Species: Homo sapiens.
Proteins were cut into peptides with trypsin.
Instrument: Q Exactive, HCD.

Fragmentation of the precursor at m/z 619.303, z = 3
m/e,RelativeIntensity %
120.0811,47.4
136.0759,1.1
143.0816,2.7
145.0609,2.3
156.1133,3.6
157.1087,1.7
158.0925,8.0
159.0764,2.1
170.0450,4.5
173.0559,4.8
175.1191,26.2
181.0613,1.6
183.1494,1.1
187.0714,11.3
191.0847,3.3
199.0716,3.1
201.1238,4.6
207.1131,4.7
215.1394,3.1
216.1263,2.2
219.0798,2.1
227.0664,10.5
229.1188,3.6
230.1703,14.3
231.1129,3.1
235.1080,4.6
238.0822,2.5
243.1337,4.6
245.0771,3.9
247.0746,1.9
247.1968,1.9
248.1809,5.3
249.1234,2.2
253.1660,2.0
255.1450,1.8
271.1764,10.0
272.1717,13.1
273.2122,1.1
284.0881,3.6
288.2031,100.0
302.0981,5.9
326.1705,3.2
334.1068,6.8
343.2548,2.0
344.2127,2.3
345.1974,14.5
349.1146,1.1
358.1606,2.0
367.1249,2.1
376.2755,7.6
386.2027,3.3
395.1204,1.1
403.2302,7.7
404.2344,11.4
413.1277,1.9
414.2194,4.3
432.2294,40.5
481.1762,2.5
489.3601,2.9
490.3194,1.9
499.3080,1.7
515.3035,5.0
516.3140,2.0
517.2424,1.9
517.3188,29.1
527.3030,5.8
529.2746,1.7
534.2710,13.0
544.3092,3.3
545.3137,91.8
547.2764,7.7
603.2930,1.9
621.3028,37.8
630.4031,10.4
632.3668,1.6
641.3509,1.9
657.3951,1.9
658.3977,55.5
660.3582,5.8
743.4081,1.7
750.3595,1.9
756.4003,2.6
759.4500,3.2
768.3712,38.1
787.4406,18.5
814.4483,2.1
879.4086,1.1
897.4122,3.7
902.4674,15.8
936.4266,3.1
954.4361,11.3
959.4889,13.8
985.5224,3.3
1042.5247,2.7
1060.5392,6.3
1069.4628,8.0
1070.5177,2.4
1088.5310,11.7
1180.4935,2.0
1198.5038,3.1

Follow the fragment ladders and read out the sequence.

The uncharged mass of the precursor at m/z 619.303 (3+) is 1854.887 Da.

Reading the y ions from the C-terminus, with water plus a proton (19.018) as the start:
y1 175.1191: +156.1013 = R
y2 288.2031: +113.0840 = L/I
y3 403.2302: +115.0271 = D
y4 534.2710: +131.0408 = M
y5 621.3028: +87.0318 = S
y6 768.3712: +147.0684 = F
y7 897.4122: +129.0410 = E
y8 954.4361: +57.0239 = G
y9 1069.4628: +115.0267 = D
y10 1198.5038: +129.0410 = a gap consistent with E
From the final y ion to the whole peptide (MH+): 657.39 = an open gap

The b ladder begins at 1.007 (a proton) and is read from the N-terminus:
b1 345.1974: +344.1901 = D with the terminal +229.16
b2 432.2294: +87.0320 = S
b3 545.3137: +113.0843 = L/I
b4 658.3977: +113.0840 = L/I
b5 787.4406: +129.0429 = a gap consistent with E
b6 902.4674: +115.0268 = D
b7 959.4889: +57.0215 = G
b8 1088.5310: +129.0421 = E

Result: (+229.16)-DSLL[129.0429 Da]DGEFSMDLR, incomplete where a mass is shown. L stands for leucine or isoleucine, which have the same mass.

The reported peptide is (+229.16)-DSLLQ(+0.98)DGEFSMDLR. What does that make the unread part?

Gap 129.0429 -> Q(+0.98) (129.043)
Whole peptide: calculated 1854.887 Da, measured 1854.887.

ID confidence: 99%
Peak assignments: 175.1191 (y1), 288.2031 (y2), 403.2302 (y3), 534.2710 (y4), 621.3028 (y5), 768.3712 (y6), 897.4122 (y7), 954.4361 (y8), 1069.4628 (y9), 1198.5038 (y10), 345.1974 (b1), 432.2294 (b2), 545.3137 (b3), 658.3977 (b4), 787.4406 (b5), 902.4674 (b6), 959.4889 (b7), 1088.5310 (b8), 157.1087 (y1-H2O), 158.0925 (y1-NH3), 271.1764 (y2-NH3), 386.2027 (y3-NH3), 517.2424 (y4-NH3), 603.2930 (y5-H2O), 750.3595 (y6-H2O), 879.4086 (y7-H2O), 936.4266 (y8-H2O), 1180.4935 (y10-H2O), 414.2194 (b2-H2O), 527.3030 (b3-H2O), 1070.5177 (b8-H2O), 404.2344 (a2), 517.3188 (a3), 630.4031 (a4), 759.4500 (a5), 1060.5392 (a8), 145.0609 (internal-DG-CO), 159.0764 (internal-GE-CO), 173.0559 (internal-DG), 187.0714 (internal-GE), 191.0847 (internal-SM-CO), 201.1238 (internal-SL), 207.1131 (internal-FS-CO), 215.1394 (internal-LQ(+0.98)-CO), 219.0798 (internal-SM), 229.1188 (internal-DL), 235.1080 (internal-FS), 243.1337 (internal-LQ(+0.98)), 245.0771 (internal-Q(+0.98)D), 247.0746 (internal-MD), 302.0981 (internal-Q(+0.98)DG), 334.1068 (internal-SMD), 358.1606 (internal-LQ(+0.98)D), 481.1762 (internal-FSMD), 120.0811 (imm. F), 230.1703 (whole tag)